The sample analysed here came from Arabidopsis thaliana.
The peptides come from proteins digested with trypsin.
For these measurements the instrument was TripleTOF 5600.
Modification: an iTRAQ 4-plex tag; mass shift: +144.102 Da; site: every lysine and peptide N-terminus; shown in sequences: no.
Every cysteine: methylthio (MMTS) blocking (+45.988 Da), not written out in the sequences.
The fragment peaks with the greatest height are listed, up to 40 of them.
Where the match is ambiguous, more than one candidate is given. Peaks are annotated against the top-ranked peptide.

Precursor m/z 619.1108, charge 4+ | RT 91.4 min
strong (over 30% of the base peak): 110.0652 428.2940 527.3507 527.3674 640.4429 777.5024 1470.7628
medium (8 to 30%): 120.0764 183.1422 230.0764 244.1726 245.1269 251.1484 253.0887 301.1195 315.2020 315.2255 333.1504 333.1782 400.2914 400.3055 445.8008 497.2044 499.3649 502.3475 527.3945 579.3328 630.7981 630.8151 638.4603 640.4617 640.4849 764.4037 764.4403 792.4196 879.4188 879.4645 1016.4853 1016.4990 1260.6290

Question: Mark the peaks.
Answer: 579.3328 [y5+] | 764.4037 [y7+ +NA] | 879.4188 [y8+ +D] | 1016.4853 [y9+ +H] | 1260.6290 [y11+ +PF] | 630.8151 [y11++] | 1470.7628 [y13+ +PL] | 792.4196 [y14++ +I] | 428.2940 [b3+ +VAL] | 527.3674 [b4+ +V] | 640.4429 [b5+ +L] | 777.5024 [b6+ +H] | 445.8008 [b7++ +L] | 502.3475 [b8++ +I] | 245.1269 [y2-NH3+] | 400.3055 [a3+] | 230.0764 [int. DN] | 251.1484 [int. LH]

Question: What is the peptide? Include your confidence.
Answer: VALVLHLIPLPFHDNAFVASR, 99%

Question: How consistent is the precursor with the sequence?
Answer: Against the calculated m/z of 619.1105, the error is +0.6 ppm.